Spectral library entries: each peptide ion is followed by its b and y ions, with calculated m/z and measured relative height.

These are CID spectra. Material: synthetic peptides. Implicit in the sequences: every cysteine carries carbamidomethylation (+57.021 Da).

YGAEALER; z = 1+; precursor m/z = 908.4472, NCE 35
292.129 3 b3
304.162 4 y2
417.246 6 y3
421.172 8 b4
488.283 100 y4
492.209 12 b5
605.293 9 b6
617.325 4 y5
688.362 14 y6
734.336 14 b7
745.384 9 y7

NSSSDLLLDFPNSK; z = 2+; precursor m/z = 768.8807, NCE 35
234.145 2 y2
348.188 3 y3
410.714 1 y7^2
445.241 91 y4
491.173 7 b5
592.309 94 y5
604.257 16 b6
668.343 5 y12^2
707.336 100 y6
711.859 6 y13^2
717.341 33 b7
820.420 89 y7
830.425 30 b8
933.504 49 y8
945.452 54 b9
1046.588 14 y9
1092.521 49 b10
1161.615 10 y10
1189.573 2 b11
1248.647 17 y11
1303.616 2 b12
1335.679 13 y12
1390.649 5 b13

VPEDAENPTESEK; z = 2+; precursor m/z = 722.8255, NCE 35
326.171 2 b3
363.187 5 y3
441.198 4 b4
492.230 2 y4
512.235 2 b5
593.278 2 y5
624.765 1 y11^2
641.278 5 b6
673.291 100 y12^2
690.330 20 y6
755.321 5 b7
804.373 15 y7
852.373 1 b8
933.416 10 y8
953.421 1 b9
1004.453 9 y9
1082.464 2 b10
1119.480 11 y10
1248.523 8 y11
1298.538 2 b12
1345.575 1 y12

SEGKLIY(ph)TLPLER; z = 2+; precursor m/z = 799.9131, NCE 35
304.162 2 y2
402.198 11 b4
417.246 2 y3
514.298 91 y4
515.282 48 b5
543.268 1 b9^2
591.794 2 b10^2
599.318 6 y9^2
627.382 21 y5
628.366 41 b6
663.365 12 y10^2
691.876 93 y11^2
728.430 31 y6
756.397 3 y12^2
871.396 15 b7
971.460 94 y7
972.444 35 b8
1084.544 90 y8
1085.528 69 b9
1182.581 1 b10
1197.628 100 y9
1295.665 4 b11
1382.744 2 y11
1424.707 8 b12

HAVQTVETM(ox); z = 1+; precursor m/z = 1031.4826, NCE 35
308.172 3 b3
396.144 3 y3
436.230 21 b4
495.212 4 y4
537.278 16 b5
596.260 6 y5
636.346 76 b6
724.318 15 y6
765.389 99 b7
823.387 21 y7
866.437 100 b8
894.424 3 y8

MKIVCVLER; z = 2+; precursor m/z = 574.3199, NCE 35
175.119 2 y1
260.143 22 b2
304.162 4 y2
373.227 27 b3
417.246 6 y3
444.752 3 y7^2
472.295 14 b4
508.800 22 y8^2
516.314 7 y4
632.326 3 b5
676.345 39 y5
731.394 4 b6
775.413 76 y6
844.478 5 b7
888.497 100 y7
973.521 6 b8
1016.592 4 y8

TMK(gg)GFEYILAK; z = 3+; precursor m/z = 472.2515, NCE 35
147.113 4 y1
218.150 7 y2
222.663 3 y4^2
233.095 12 b2
238.120 1 b3^2
304.194 16 y5^2
331.234 30 y3
340.165 12 b5^2
368.716 3 y6^2
404.687 20 b6^2
442.250 6 y7^2
444.318 34 y4
486.218 8 b7^2
532.255 3 b4
542.760 8 b8^2
591.830 100 y9^2
599.302 10 b9^2
607.381 54 y5
634.821 3 b10^2
657.350 8 y10^2
679.323 10 b5
736.424 18 y6
808.366 8 b6
940.514 1 y8
971.429 3 b7

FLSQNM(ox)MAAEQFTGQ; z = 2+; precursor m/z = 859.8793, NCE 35
261.160 3 b2
305.146 12 y3
348.192 5 b3
452.214 32 y4
476.250 6 b4
580.273 62 y5
590.293 7 b5
709.315 78 y6
737.329 30 b6
780.352 100 y7
851.389 35 y8
868.369 10 b7
939.406 78 b8
982.430 32 y9
1010.443 86 b9
1129.465 9 y10
1139.486 86 b10
1243.508 19 y11
1267.545 47 b11
1371.567 6 y12
1414.613 39 b12
1458.599 7 y13
1515.661 32 b13
1571.683 4 y14
1572.682 18 b14

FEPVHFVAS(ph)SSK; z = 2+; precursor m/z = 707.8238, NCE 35
234.145 2 y2
277.118 7 b2
321.177 8 y3
374.171 2 b3
403.178 2 y7^2
464.240 2 b8^2
471.708 2 y8^2
473.239 5 b4
488.175 7 y4
521.242 100 y9^2
547.739 1 b9^2
559.212 4 y5
569.768 60 y10^2
591.255 6 b10^2
610.298 18 b5
634.290 3 y11^2
634.771 3 b11^2
757.367 4 b6
805.349 6 y7
856.435 6 b7
927.472 7 b8
942.408 7 y8
1041.476 5 y9
1138.529 10 y10
1267.572 2 y11
1268.535 1 b11

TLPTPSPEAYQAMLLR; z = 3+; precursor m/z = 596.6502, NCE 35
175.119 5 y1
215.139 5 b2
266.667 2 y4^2
288.203 25 y2
302.186 2 y5^2
366.215 15 y6^2
401.287 33 y3
413.239 7 b4
447.747 21 y7^2
483.265 11 y8^2
510.292 5 b5
532.328 67 y4
547.787 1 y9^2
603.365 100 y5
639.829 8 y11^2
688.356 5 y12^2
694.377 6 b7
731.423 44 y6
738.879 2 y13^2
787.406 13 y14^2
823.420 1 b8
843.948 1 y15^2
894.487 12 y7
965.524 6 y8
1057.520 2 b10

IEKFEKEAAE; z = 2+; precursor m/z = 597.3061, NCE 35
219.098 6 y2
243.134 10 b2
290.135 2 y3
371.229 5 b3
388.221 2 b6^2
419.177 2 y4
452.742 3 b7^2
476.243 100 y8^2
488.261 9 b8^2
518.297 18 b4
523.779 42 b9^2
540.764 39 y9^2
547.272 15 y5
647.340 16 b5
676.315 28 y6
775.435 7 b6
823.383 59 y7
904.477 7 b7
951.478 28 y8
975.515 15 b8
1046.552 11 b9
1080.521 2 y9

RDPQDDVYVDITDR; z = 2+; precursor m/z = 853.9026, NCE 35
272.135 31 b2
391.194 2 y3
441.222 2 y7^2
497.247 3 b4
504.278 88 y4
544.754 1 b9^2
602.267 4 b10^2
612.274 87 b5
619.305 6 y5
709.333 3 b12^2
718.373 6 y6
727.301 65 b6
766.847 1 b13^2
775.852 2 y13^2
826.369 10 b7
881.436 7 y7
980.505 71 y8
989.432 6 b8
1088.501 10 b9
1095.532 84 y9
1203.528 100 b10
1210.559 4 y10
1316.612 6 b11
1417.659 3 b12
1435.670 74 y12
1532.686 36 b13
1550.697 4 y13

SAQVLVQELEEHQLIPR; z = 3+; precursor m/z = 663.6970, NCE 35
272.172 5 y2
287.135 9 b3
382.232 3 y6^2
385.256 6 y3
386.203 13 b4
446.754 4 y7^2
498.340 3 y4
499.287 18 b5
511.275 36 y8^2
567.817 10 y9^2
598.356 17 b6
626.398 6 y5
632.338 15 y10^2
682.346 1 b12^2
696.367 44 y11^2
726.414 3 b7
746.376 87 b13^2
802.918 100 b14^2
851.978 76 y14^2
855.457 5 b8
859.460 7 b15^2
907.986 6 b16^2
916.007 34 y15^2
951.526 1 y16^2
968.541 14 b9
1097.584 2 b10